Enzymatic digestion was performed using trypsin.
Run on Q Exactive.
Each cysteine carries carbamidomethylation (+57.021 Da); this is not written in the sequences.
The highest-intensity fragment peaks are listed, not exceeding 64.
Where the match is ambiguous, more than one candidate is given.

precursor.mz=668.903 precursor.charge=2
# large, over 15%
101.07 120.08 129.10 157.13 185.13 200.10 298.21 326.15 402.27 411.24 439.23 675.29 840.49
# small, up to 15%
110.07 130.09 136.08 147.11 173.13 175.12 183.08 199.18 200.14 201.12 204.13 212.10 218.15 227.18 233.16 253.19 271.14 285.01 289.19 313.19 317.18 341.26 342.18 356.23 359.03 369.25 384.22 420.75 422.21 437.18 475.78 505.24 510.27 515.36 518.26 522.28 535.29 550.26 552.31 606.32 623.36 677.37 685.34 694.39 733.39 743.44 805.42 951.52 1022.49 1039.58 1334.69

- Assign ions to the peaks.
  101.07 Q immonium, 129.10 y1-18, 130.09 y1-17, 147.11 y1, 157.13 a2, 185.13 b2, 199.18 int(LI-28), 200.10 int(AQ), 200.14 y2-18, 201.12 y2-17, 212.10 int(PN), 218.15 y2, 227.18 int(LI), 289.19 y3, 298.21 b3, 313.19 int(IAQ), 326.15 int(PNN), 341.26 a4, 342.18 int(NNI), 369.25 b4, 402.27 y4, 420.75 y8(2+), 439.23 int(PNNI), 515.36 y5, 552.31 int(PNNIL), 743.44 y7, 805.42 b8-17, 840.49 y8, 951.52 y9-17, 1039.58 y10

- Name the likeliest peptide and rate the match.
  {"ALIAQPNNILAAK": "99%"}

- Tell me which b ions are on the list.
  b2, b3 and b4.

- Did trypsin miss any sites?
  The peptide contains none.

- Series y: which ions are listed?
  y1, y2, y3, y4, y5, y7, y8 and y10.